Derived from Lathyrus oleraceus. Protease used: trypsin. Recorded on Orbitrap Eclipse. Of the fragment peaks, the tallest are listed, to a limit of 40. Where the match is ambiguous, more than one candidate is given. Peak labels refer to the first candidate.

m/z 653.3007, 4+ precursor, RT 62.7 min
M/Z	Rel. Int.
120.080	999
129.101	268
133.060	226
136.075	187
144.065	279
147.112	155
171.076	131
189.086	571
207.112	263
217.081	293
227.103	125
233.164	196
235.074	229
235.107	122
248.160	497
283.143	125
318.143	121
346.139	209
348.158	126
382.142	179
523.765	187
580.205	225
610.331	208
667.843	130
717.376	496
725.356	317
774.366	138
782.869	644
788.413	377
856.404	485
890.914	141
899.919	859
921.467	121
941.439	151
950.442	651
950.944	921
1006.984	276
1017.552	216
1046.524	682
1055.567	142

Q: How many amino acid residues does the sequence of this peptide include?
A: The peptide is 23 residues long.

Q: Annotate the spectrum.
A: 120.080 -> imm. F; 950.944 -> y17^2+ iso1; 899.919 -> y16^2+; 950.442 -> y17^2+; 782.869 -> y14^2+; 189.086 -> a2; 248.160 -> y2; 717.376 -> y6; 856.404 -> y15^2+; 788.413 -> y7; 725.356 -> y13^2+; 217.081 -> b2; 1006.984 -> y18^2+; 129.101 -> y1-H2O; 207.112 -> int. FS-CO; 235.074 -> int. SM(ox); 580.205 -> b5-H2O; 1017.552 -> y9; 346.139 -> b3-H2O; 610.331 -> y11^2+; 382.142 -> int. FSM(ox); 147.112 -> y1; 941.439 -> y17-H2O^2+; 890.914 -> y16-H2O^2+; 667.843 -> y12^2+; 348.158 -> int. SM(ox)I; 227.103 -> int. PE; 235.107 -> int. FS

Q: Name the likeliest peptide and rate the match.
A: DTFSM(ox)ITSFDDDTTTKAPEKDTK
Reliability: 99%
Alternative assignments: none in contention